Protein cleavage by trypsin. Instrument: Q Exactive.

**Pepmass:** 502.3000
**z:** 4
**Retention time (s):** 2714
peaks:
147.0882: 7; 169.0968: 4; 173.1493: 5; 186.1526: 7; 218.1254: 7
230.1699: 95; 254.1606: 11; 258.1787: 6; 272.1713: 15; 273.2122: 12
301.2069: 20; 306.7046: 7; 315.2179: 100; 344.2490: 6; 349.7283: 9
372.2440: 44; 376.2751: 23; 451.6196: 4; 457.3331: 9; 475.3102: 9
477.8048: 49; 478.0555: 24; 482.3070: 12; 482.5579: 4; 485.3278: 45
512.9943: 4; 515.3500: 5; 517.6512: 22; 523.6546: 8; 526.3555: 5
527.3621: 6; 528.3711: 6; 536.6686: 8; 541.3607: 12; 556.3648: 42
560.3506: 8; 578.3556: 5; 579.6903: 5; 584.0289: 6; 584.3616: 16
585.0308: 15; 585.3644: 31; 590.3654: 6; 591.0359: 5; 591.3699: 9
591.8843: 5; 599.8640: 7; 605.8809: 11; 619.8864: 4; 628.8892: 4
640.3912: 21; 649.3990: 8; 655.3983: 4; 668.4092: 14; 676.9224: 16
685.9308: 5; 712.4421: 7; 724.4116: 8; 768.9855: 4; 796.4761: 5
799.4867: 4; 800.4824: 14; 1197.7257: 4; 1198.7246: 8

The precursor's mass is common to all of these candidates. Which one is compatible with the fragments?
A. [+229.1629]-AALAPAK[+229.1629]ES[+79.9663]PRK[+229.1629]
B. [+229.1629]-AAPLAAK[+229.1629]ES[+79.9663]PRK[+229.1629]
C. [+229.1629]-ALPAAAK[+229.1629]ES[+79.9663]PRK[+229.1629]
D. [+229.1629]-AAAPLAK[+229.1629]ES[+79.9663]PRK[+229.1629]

The answer is [+229.1629]-AALAPAK[+229.1629]ES[+79.9663]PRK[+229.1629], option A.

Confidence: 99%
Fragment annotation:
169.0968  int(AP)
230.1699  tag ion
254.1606  int(PR)
258.1787  y2-NH3(2+)
273.2122  a1
301.2069  b1
306.7046  y3-NH3(2+)
315.2179  y3(2+)
344.2490  a2
349.7283  y4-H3PO4(2+)
372.2440  b2
376.2751  y1
457.3331  a3
477.8048  precursor-H3PO4(4+)
478.0555  precursor-H3PO4(4+) M+1
485.3278  b3
515.3500  y2-NH3
526.3555  int(PAK[+229.1629])
528.3711  a4
541.3607  b7(2+)
556.3648  b4
605.8809  b8(2+)
640.3912  b9-H3PO4(2+)
655.3983  int(PAK[+229.1629]E)
676.9224  y8-H3PO4(2+)
712.4421  y9-H3PO4(2+)
768.9855  y10-H3PO4(2+)